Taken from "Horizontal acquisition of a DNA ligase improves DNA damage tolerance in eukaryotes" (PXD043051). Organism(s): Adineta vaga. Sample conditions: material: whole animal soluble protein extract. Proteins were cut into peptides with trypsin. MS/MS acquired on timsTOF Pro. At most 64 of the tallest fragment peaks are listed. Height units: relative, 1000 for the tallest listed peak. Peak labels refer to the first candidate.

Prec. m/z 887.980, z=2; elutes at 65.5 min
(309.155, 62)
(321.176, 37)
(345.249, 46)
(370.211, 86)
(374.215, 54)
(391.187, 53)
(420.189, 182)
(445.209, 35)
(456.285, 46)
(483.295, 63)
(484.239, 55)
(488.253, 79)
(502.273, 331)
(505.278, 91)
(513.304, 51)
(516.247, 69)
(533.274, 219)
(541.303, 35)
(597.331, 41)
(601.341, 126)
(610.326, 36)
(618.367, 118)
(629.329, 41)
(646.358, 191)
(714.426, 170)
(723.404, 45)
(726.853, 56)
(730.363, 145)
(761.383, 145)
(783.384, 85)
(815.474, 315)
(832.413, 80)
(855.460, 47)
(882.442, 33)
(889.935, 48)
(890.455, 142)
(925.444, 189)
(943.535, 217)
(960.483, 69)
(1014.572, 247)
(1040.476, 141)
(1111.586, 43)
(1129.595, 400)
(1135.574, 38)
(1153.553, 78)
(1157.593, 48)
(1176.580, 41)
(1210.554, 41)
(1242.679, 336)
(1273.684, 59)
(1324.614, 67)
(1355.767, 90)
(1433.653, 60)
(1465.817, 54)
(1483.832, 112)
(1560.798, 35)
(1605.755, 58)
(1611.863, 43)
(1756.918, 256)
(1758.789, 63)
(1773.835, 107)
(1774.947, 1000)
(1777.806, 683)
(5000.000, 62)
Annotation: 374.215: y3 +QAR, 502.273: y4 +Q, 601.341: y5 +V, 714.426: y6 +L, 815.474: y7 +T, 943.535: y8 +Q, 1014.572: y9 +A, 1129.595: y10 +D, 1242.679: y11 +L, 1355.767: y12 +L, 1483.832: y13 +Q, 420.189: b4, 533.274: b5 +L, 646.358: b6 +L, 761.383: b7 +D, 832.413: b8 +A, 960.483: b9 +Q, 1273.684: b12 +TLV, 1111.586: y10-H2O, 1465.817: y13-H2O, 516.247: b5-NH3, 629.329: b6-NH3, 1157.593: b11-NH3, 505.278: a5, 1774.947: precursor, 370.211: GAQL internal
Best candidate: YGAQLLDAQTLVQQAR (0.99)
Theoretical neutral mass: 1773.9373 Da
Matched intensity: 59%
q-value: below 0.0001
Precursor neutral mass: 1773.945 Da
Stretches of unproven order: Y1-A3, Q14-R16